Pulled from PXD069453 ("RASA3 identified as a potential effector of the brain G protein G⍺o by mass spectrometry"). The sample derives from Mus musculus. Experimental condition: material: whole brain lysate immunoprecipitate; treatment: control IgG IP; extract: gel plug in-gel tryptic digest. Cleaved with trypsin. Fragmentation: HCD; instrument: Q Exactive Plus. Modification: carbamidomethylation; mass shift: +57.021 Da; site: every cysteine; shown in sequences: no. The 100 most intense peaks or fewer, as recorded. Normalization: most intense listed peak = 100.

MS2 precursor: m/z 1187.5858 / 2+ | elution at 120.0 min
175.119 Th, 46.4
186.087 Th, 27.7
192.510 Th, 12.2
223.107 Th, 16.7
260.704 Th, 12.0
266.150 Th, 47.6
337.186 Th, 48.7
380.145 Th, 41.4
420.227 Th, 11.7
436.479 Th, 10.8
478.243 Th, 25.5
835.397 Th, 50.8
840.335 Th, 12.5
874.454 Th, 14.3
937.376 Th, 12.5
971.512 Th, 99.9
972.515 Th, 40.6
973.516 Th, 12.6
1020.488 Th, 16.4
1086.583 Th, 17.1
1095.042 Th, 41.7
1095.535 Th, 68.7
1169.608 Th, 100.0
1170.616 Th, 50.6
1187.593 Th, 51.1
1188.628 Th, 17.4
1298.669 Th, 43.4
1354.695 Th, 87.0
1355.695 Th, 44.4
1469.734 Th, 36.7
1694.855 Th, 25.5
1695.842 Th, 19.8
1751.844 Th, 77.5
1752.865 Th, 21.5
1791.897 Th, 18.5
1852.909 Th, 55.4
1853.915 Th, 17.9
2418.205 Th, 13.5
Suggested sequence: GQPPAATGPGADGQPTPPWITMAR, strong, 90%
PTMs: none
Formula: C104H160N30O32S
Mass error: +1.5 ppm
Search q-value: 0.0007
Residues the ladder does not order: G1-Q2, P3-A6, P9-A11, G13-Q14, P15-T16, P18-I20, T21-A23
Peak assignments: y_1 175.119; b_2 186.087; int. PPA 266.150; int. PPAA 337.186; y_4 478.243; y_7 874.454; y_8 971.512; y_8 13C 972.515; y_8 13C2 973.516; b_12 1020.488; y_22 2+ 1095.042; y_22 2+ 13C 1095.535; y_10 1169.608; y_10 13C 1170.616; y_12 1354.695; y_12 13C 1355.695; y_13 1469.734; y_16 1694.855; y_17 1751.844; y_18 1852.909; y_18 13C 1853.915